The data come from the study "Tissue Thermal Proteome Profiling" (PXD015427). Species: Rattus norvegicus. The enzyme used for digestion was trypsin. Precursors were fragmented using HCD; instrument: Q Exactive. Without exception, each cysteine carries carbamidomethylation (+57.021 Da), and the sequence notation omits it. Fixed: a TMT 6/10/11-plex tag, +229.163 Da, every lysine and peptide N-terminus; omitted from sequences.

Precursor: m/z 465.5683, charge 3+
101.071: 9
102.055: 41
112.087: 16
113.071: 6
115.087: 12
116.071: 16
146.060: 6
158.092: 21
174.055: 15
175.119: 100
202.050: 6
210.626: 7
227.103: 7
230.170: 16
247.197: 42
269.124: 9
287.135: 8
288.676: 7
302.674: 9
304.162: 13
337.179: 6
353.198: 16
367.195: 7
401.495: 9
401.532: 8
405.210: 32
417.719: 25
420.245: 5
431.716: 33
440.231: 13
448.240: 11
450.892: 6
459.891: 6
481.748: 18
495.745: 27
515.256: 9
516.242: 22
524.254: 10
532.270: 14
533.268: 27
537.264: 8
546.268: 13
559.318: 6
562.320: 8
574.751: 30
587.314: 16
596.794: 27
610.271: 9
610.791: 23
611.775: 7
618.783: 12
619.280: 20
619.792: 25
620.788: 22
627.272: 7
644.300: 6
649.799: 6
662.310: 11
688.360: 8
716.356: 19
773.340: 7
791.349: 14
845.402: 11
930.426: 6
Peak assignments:
immonium Q: 101.071
immonium E: 102.055
immonium R-17: 112.087
y1-17: 158.092
y1: 175.119
cleaved tag: 230.170
y2-17: 287.135
b2^2+: 302.674
y2: 304.162
b3^2+: 367.195
y3: 405.210
a1: 420.245
b4^2+: 431.716
b1: 448.240
precursor-17^3+: 459.891
b5^2+: 495.745
y4-18: 515.256
y4-17: 516.242
y4: 533.268
b6-18^2+: 537.264
b6^2+: 546.268
b2-17: 587.314
b7^2+: 610.791
y5-18: 644.300
y5: 662.310
b3-17: 716.356
y6-18: 773.340
y6: 791.349
b4-17: 845.402
y7-17: 930.426
Peptide: W[Dioxidation]REEQTER
Match probability: 90%
Theoretical neutral mass: 1393.6789 Da
Error: +3.0 ppm
Cleavages seen: 7 of 7
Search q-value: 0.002
Protein match: Clathrin light chain A (Clta, P08081)
Protein's organism: Rattus norvegicus
Observed mass: 1393.683 Da
Stretches of unproven order: none